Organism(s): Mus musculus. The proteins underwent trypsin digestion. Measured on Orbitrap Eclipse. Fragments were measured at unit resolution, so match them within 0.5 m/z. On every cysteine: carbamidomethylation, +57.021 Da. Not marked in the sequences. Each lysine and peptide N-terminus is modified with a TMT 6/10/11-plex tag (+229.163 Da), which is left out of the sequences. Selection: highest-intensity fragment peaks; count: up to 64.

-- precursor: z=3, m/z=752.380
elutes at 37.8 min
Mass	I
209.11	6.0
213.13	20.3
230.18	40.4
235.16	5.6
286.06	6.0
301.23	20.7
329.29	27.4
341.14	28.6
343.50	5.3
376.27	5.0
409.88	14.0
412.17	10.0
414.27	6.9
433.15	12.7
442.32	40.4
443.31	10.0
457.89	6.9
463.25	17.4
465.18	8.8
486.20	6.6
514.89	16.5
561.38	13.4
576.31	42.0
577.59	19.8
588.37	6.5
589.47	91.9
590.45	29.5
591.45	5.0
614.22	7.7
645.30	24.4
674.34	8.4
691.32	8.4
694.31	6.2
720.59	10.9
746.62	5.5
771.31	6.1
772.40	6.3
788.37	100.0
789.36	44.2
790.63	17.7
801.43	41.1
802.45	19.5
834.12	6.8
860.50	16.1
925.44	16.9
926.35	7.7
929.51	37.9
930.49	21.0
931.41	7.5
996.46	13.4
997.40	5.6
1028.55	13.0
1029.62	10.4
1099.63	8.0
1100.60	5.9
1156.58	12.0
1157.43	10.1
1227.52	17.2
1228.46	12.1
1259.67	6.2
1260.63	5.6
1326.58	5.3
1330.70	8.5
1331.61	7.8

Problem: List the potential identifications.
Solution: VLFPDQVACAHPDICQR, probability 99%

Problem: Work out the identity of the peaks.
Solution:
286.06  y2-NH3
301.23  a1
329.29  b1
409.88  y10 3+
414.27  a2
442.32  b2
443.31  b2 13C
463.25  y3
514.89  b7 2+
561.38  a3
576.31  y4
589.47  b3
590.45  b3 13C
614.22  y10 2+
674.34  y5-NH3
691.32  y5
746.62  parent-H2O 3+
771.31  y6-NH3
788.37  y6
789.36  y6 13C
801.43  b5
802.45  b5 13C
834.12  y14 2+
925.44  y7
926.35  y7 13C
929.51  b6
930.49  b6 13C
996.46  y8
997.40  y8 13C
1028.55  b7
1029.62  b7 13C
1099.63  b8
1100.60  b8 13C
1156.58  y9
1157.43  y9 13C
1227.52  y10
1228.46  y10 13C
1259.67  b9
1260.63  b9 13C
1326.58  y11
1330.70  b10
1331.61  b10 13C